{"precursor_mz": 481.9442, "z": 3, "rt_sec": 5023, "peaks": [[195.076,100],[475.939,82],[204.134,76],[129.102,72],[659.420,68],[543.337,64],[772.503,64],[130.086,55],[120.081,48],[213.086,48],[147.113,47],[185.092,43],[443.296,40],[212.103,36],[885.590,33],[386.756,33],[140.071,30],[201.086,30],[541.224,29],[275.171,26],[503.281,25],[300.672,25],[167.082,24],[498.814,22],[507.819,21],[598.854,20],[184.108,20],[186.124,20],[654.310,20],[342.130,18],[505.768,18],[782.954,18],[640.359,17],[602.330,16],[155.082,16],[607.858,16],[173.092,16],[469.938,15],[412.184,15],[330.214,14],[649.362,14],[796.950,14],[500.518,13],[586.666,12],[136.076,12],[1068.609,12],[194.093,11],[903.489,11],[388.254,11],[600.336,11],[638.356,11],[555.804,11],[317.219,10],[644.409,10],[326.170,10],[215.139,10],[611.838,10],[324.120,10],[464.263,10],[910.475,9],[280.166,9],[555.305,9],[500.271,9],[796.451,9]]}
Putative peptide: QTEAELLSRVLGK
How sure: secure
Chemical formula: C62H110N18O21; Error: +1.0 ppm; Share of listed intensity explained: 63%; Protein: Small ribosomal subunit protein mS31 (LOC113501796, A0A7E5WDV3); Protein positions: 116-128; Precursor neutral mass: 1442.811 Da
Fragment annotation:
mz,ion
129.102,y1-H2O
130.086,y1-NH3
147.113,y1
173.092,internal EA-CO
186.124,y2-H2O
201.086,internal EA
204.134,y2
212.103,b2-H2O
213.086,b2-NH3
317.219,y3
330.214,y6^2
342.130,b3-NH3
386.756,y7^2
412.184,b4-H2O
443.296,y8^2
475.939,precursor-H2O^3
498.814,y9-H2O^2
505.768,b9-H2O^2
507.819,y9^2
541.224,b5-H2O
543.337,y10^2
555.305,b10-H2O^2
555.804,b10-H2O^2 M+1
598.854,y11-H2O^2
607.858,y11^2
611.838,b11-H2O^2
640.359,b12-H2O^2
649.362,b12^2
654.310,b6-H2O
659.420,y6
772.503,y7
885.590,y8

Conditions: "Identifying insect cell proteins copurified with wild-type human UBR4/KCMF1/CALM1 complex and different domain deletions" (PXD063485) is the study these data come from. Sample: Trichoplusia ni. The sample: strain: High Five cells; material: purified recombinant human UBR4/KCMF1/CALM1 complex with copurified insect proteins; extract: HisTrap affinity and size-exclusion purification. Cleaved with trypsin. MS2 spectra: HCD, acquired on Orbitrap Exploris 480.